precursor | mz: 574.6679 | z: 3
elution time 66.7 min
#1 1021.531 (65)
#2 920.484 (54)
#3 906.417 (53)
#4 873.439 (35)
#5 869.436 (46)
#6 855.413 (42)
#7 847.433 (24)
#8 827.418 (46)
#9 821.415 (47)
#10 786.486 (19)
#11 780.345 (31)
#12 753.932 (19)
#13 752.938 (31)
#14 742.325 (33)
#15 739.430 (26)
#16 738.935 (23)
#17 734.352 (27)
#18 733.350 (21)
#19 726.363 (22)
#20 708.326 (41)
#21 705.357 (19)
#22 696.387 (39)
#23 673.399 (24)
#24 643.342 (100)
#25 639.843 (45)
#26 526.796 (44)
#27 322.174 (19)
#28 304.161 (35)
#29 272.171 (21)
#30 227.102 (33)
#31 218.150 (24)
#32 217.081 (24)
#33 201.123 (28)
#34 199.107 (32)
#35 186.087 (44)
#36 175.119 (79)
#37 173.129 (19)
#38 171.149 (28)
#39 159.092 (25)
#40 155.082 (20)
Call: VVDITRPRDPELLAK
Est. probability: 90%
Elemental formula: C76H132N22O23 | Monoisotopic mass: 1720.9836 Da | Precursor error: -1.0 ppm | Backbone bonds with an ion: 4 of 14 | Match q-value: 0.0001 | Source protein: Glutathione S-transferase family protein (SPO2059, Q5LRR6) | Position in protein: 49-63 | Species: Ruegeria pomeroyi | Observed mass: 1720.982 Da | Residues whose order the peaks leave open: V1-D9, P10-E11, A14-K15
Peaks accounted for:
| m/z | ion |
|---|---|
| 171.15 | a2 |
| 201.12 | y2-17 |
| 218.15 | y2 |
| 526.80 | b9^2 |
| 639.84 | b11^2 |
| 696.39 | b12^2 |

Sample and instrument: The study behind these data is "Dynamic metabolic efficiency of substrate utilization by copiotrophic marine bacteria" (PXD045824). Species in the dataset: Alteromonas macleodii and Ruegeria pomeroyi DSS-3. Sample details: strain: DSS-3; material: cells; medium: glucose + acetate. Digestion enzyme: trypsin. Measured on Orbitrap Fusion.